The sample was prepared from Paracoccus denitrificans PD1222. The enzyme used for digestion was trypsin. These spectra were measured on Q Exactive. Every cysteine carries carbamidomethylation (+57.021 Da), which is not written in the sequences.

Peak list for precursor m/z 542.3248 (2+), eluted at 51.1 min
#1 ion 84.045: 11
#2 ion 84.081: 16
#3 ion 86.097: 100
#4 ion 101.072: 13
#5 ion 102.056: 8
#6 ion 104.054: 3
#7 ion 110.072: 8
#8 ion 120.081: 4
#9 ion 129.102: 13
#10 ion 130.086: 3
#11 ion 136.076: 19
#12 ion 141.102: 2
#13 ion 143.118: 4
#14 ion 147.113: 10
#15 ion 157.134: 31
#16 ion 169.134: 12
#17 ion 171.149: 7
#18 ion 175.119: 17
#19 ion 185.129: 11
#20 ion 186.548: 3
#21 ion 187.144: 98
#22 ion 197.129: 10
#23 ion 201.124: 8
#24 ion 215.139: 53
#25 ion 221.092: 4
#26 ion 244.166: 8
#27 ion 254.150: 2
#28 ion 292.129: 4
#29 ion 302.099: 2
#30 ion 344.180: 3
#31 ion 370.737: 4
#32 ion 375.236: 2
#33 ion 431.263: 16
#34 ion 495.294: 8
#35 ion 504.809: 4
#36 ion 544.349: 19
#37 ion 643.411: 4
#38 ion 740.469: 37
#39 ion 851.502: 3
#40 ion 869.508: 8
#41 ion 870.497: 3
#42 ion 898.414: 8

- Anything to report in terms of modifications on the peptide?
  Negative.

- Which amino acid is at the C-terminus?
  The residue is lysine (K).

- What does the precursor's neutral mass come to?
  1082.635 Da [(m/z − 1.00728) × 2].

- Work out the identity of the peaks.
  - immonium E-H2O, 84.045
- immonium K-NH3, 84.081
- immonium L/I, 86.097
- immonium Q, 101.072
- immonium E, 102.056
- y1-H2O, 129.102
- y1-NH3, 130.086
- y1, 147.113
- a2, 187.144
- b2-H2O, 197.129
- b2, 215.139
- b3, 344.180
- y7^2, 370.737
- y4, 431.263
- int PVIGQ, 495.294
- y5, 544.349
- y6, 643.411
- y7, 740.469
- y8-H2O, 851.502
- y8, 869.508

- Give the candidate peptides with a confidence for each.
  TLEPVIGQVK
ID confidence: 99%

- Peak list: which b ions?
  b2 and b3.